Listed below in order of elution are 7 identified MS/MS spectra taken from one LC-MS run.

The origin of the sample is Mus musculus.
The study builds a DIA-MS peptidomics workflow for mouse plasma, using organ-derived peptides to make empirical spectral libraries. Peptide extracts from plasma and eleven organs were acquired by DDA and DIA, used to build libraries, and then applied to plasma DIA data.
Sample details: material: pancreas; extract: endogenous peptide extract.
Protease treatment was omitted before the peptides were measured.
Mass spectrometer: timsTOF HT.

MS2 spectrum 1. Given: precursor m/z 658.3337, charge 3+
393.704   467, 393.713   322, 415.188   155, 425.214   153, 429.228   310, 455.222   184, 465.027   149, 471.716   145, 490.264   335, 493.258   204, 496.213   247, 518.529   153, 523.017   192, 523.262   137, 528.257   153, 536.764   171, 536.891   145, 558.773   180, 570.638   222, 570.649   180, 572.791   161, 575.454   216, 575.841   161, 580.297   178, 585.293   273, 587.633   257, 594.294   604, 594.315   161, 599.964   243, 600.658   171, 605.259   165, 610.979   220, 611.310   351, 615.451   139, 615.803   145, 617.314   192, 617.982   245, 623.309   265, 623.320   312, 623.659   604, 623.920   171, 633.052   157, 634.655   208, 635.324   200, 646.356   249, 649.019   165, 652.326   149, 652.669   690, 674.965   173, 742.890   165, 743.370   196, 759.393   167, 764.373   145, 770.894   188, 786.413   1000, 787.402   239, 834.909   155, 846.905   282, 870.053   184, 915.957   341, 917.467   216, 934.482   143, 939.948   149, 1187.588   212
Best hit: AAANQGKKSEMAPAQGQKAS [good, 90%]
Modified residues: none; Protein match: Ribosome-binding protein 1 (Rrbp1, Q99PL5); Position in protein: 795-814
Marked peaks: 490.264 y5, 786.413 y8 +PAQ, 393.713 y8(2+), 429.228 y9(2+) +A, 759.393 y15(2+), 915.957 y18(2+) +ANQ, 610.979 y18(3+), 634.655 y19(3+) +A, 493.258 b10(2+), 558.773 b11(2+) +M, 1187.588 b12 +A, 594.294 b12(2+), 770.894 b16(2+), 834.909 b17(2+) +Q, 934.482 b19(2+) +KA, 496.213 b6-17, 623.320 b7-18, 585.293 b12-18(2+), 652.326 prec-18(3+), 652.669 prec-17(3+), 611.310 y18(3+) iso1

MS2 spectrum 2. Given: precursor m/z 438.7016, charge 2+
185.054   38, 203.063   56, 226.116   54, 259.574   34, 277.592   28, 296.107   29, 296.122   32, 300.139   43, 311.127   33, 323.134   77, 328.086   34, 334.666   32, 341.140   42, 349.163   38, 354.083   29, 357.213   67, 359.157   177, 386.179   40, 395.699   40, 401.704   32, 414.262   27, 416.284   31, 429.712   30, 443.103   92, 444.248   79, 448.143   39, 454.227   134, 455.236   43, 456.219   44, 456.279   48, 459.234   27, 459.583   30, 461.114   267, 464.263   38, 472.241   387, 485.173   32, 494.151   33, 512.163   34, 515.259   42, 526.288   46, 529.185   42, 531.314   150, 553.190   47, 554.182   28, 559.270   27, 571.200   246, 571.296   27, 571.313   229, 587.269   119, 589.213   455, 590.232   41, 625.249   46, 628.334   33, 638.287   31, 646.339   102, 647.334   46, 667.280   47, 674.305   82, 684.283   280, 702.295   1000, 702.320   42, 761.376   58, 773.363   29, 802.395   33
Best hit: DDDDKIVG [firm, 99%]
Modified residues: none
Marked peaks: 416.284 y4, 531.314 y5 +D, 646.339 y6 +D, 461.114 b4, 589.213 b5 +K, 702.295 b6 +I, 628.334 y6-18, 443.103 b4-18, 571.200 b5-18, 684.283 b6-18, 203.063 a2, 357.213 int. DKI, 359.157 int. DDK, 456.279 int. DKIV, 472.241 int. DDKI

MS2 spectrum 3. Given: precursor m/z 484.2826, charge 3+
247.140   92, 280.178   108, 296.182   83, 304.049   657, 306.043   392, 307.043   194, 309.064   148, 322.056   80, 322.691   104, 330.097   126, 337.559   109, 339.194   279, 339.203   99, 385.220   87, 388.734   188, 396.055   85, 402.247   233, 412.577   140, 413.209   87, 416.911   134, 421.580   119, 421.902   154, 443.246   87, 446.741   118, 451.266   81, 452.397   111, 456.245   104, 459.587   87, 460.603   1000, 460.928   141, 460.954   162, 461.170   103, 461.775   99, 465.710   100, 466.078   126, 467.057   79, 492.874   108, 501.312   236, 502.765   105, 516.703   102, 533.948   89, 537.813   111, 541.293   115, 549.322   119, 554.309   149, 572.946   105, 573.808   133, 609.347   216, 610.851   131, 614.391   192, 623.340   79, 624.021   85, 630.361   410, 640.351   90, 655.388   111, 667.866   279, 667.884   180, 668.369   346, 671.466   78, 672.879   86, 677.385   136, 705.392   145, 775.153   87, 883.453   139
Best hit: VFRRYVEVGRVA [good, 90%]
Modified residues: none
Marked peaks: 402.247 y4, 501.312 y5 +V, 630.361 y6 +E, 446.741 y8(2+) +YV, 247.140 b2 +VF, 280.178 b4(2+) +RR, 385.220 y4-17, 667.866 y11-17(2+), 705.392 b5-17, 623.340 b10-17(2+), 672.879 b11-17(2+), 668.369 y11-17(2+) iso1

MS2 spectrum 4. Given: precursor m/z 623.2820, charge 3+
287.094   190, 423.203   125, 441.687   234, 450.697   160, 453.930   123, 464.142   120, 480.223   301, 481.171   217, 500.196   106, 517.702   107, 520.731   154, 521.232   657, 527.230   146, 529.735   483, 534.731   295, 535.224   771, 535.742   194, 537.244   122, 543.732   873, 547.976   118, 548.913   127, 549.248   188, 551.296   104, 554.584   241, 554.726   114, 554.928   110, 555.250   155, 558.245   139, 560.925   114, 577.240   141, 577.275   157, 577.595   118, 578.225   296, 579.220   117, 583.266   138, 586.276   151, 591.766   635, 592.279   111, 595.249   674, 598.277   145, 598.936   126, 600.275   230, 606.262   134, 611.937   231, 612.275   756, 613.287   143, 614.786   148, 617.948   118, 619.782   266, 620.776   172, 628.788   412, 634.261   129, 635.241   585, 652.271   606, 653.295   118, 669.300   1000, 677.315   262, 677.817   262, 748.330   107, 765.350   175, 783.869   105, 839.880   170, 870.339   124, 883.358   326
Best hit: QNGKDQNDWIGPPNNNG [good, 90%]
Modified residues: none
Marked peaks: 612.275 y6, 669.300 y7 +G, 450.697 b8(2+), 543.732 b9(2+) +W, 600.275 b10(2+) +I, 628.788 b11(2+) +G, 677.315 b12(2+) +P, 839.880 b15(2+) +PNN, 287.094 y3-17, 595.249 y6-17, 652.271 y7-17, 765.350 y8-17, 653.295 b6-18, 883.358 b8-17, 441.687 b8-18(2+), 534.731 b9-18(2+), 535.224 b9-17(2+), 591.766 b10-17(2+), 619.782 b11-18(2+), 423.203 int. PPNN, 537.244 int. PPNNN, 677.817 b12(2+) iso1

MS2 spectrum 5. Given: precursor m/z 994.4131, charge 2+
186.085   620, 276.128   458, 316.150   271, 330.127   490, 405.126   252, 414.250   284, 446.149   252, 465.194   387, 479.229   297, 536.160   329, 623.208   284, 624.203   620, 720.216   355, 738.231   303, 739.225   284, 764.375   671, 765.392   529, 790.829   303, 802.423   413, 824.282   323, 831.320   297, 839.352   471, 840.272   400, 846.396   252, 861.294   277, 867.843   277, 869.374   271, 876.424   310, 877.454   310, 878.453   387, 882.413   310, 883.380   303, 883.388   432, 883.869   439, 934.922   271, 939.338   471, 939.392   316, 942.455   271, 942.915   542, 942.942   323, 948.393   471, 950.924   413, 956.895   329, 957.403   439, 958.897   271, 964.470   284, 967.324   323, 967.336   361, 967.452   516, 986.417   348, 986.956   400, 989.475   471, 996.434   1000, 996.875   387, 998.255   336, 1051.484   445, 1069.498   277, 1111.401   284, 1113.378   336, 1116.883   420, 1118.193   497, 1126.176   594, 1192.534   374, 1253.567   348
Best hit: DSSDSMDTGAGSIREAGGAFG [good, 90%]
Modified residues: none; Protein match: ATPase inhibitor, mitochondrial (Atp5if1, O35143); Position in protein: 28-48
Marked peaks: 479.229 y6, 764.375 y8 +RE, 877.454 y9 +I, 964.470 y10 +S, 405.126 b4, 623.208 b6 +SM, 738.231 b7 +D, 967.336 b10 +TGA, 1111.401 b12 +GS, 790.829 b16(2+), 883.380 b19(2+) +GGA, 956.895 b20(2+) +F, 720.216 b7-18, 839.352 b18-17(2+), 948.393 b20-17(2+), 939.338 a10, 414.250 int. GSIR, 957.403 b20(2+) iso1

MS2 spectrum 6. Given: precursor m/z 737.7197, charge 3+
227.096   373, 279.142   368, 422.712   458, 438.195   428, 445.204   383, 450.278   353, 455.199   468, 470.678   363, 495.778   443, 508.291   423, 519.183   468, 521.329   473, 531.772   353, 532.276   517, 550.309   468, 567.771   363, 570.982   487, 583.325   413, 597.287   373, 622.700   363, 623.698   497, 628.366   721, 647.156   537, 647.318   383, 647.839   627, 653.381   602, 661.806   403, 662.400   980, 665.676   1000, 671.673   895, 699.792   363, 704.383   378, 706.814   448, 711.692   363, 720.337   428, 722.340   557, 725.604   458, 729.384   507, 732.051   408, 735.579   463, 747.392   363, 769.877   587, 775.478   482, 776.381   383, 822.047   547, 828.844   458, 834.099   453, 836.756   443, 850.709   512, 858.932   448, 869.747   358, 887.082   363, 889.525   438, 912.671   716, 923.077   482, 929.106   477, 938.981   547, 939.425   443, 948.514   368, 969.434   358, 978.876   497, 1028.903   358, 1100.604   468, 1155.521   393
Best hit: SLHTAHATKDMENLFQLVR [good, 90%]
Modified residues: none; Protein match: ATP-dependent (S)-NAD(P)H-hydrate dehydratase (Naxd, Q9CZ42); Position in protein: 36-54
Marked peaks: 662.400 y5, 775.478 y6 +L, 889.525 y7 +N, 747.392 y12(2+), 647.318 b6, 531.772 b10(2+), 597.287 b11(2+) +M, 661.806 b12(2+) +E, 732.051 prec-17(3+)

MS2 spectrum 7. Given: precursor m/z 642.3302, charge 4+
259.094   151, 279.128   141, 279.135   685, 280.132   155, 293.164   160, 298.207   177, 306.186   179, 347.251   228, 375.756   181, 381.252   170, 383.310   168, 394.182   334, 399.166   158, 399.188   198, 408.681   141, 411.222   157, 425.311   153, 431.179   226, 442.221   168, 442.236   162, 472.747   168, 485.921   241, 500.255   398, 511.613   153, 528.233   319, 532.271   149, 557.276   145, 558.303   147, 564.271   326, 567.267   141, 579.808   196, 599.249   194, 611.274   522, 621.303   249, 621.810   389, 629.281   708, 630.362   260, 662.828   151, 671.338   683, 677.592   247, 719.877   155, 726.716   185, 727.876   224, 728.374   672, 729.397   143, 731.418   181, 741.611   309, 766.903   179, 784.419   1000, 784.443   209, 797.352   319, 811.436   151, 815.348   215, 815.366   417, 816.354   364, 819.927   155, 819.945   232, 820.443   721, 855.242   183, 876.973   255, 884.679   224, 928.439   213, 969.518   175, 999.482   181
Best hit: PTAEETWLALLTIMDHTVKHPY [good, 90%]
Modified residues: none; Protein match: Carboxypeptidase A1 (Cpa1, Q7TPZ8); Position in protein: 398-419
Marked peaks: 279.135 y2 +PY, 564.271 y9(2+), 671.338 y11(2+) +TI, 727.876 y12(2+) +L, 784.419 y13(2+) +L, 819.945 y14(2+) +A, 969.518 y16(2+) +WL, 399.188 b4, 528.233 b5 +E, 629.281 b6 +T, 815.366 b7 +W, 928.439 b8 +L, 999.482 b9 +A, 662.828 y11-17(2+), 811.436 y14-17(2+), 611.274 b6-18, 797.352 b7-18, 431.179 int. TAEE